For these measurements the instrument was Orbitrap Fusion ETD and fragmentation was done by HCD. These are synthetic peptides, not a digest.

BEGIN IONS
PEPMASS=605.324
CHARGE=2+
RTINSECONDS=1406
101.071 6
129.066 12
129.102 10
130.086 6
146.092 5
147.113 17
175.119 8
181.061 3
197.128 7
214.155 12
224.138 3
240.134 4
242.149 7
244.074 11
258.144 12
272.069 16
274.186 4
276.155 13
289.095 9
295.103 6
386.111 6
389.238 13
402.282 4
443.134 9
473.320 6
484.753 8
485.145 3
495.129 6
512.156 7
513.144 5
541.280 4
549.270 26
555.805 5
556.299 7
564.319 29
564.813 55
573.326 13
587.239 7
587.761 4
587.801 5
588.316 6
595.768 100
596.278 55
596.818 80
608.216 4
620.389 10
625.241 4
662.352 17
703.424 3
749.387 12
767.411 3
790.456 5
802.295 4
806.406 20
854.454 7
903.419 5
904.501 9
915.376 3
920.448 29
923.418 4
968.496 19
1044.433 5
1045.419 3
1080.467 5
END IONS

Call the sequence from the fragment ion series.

For the precursor at m/z 605.324 in charge state 2+, the neutral mass is 1208.633 Da.

y ions: C-terminus first, starting mass water plus a proton (19.018):
y1 175.119: +156.101 = R
y2 274.186: +99.067 = V
y3 402.282: +128.096 = K
y4 473.320: +71.038 = A
y5 620.389: +147.069 = F
y7 854.454: +234.065 = a gap consistent with M(+15.99) + S
y8 968.496: +114.042 = N
Difference between MH+ and the last y ion: 241.14 = a gap consistent with L/I + Q

What the steps support is (241.14 Da)N(234.065 Da)FAKVR; they leave the rest open.

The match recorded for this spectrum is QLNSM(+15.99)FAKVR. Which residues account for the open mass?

- QL: calculated 241.143, observed 241.14
- SM(+15.99): calculated 234.067, observed 234.065
The whole peptide comes to 1208.634 Da, against 1208.633 measured.

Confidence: high
Marked peaks: precursor-NH3²⁺ 596.82, y8 968.50, precursor-CH4SO²⁺ 573.33, a2 214.16, y5 620.39, y8-CH4SO 904.50, y1 175.12, y8²⁺ 484.75, b2 242.15, y7 854.45, a1 101.07, y4 473.32, y7-CH4SO 790.46, y2 274.19, y3 402.28, b2-H2O 224.14, y6-CH4SO 703.42
Probably co-isolated: QC(+57.02)NGSLC(+57.02)LEK, charge 2, m/z 604.77; its peaks: y1 147.11, y2 276.16, b2 289.10, y3 389.24, y4 549.27, y5 662.35, y6 749.39, y7 806.41, y8 920.45, y9 1080.47